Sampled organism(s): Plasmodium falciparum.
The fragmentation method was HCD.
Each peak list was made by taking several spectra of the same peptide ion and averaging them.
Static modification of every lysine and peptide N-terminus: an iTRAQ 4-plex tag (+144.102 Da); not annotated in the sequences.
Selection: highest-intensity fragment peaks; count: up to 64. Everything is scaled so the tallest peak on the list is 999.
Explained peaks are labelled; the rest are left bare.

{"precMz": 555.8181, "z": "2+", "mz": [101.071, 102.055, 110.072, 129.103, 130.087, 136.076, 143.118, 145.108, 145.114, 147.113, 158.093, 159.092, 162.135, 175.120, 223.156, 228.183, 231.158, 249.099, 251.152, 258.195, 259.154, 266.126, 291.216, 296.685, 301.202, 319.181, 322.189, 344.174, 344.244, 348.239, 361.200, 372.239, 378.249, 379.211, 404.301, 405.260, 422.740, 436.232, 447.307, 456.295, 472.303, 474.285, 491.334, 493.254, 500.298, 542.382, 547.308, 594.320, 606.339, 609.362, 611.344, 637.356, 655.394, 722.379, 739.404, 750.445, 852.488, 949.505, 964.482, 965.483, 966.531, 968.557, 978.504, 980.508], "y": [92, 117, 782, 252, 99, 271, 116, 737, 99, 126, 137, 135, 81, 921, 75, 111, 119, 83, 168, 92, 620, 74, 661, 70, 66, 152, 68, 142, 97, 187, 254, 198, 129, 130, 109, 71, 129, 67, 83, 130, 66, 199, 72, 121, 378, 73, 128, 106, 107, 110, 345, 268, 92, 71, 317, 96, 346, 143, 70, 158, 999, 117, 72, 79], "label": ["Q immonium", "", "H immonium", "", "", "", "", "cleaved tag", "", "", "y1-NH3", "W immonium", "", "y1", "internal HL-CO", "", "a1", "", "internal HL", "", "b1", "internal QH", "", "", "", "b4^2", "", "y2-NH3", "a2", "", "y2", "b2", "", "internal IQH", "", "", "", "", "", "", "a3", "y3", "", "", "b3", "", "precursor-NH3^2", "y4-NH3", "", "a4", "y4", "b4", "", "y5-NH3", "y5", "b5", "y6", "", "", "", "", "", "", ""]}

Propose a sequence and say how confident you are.
NIQHLWR
How sure: confident, 99%

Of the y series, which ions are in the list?
y1, y2, y3, y4, y5 and y6.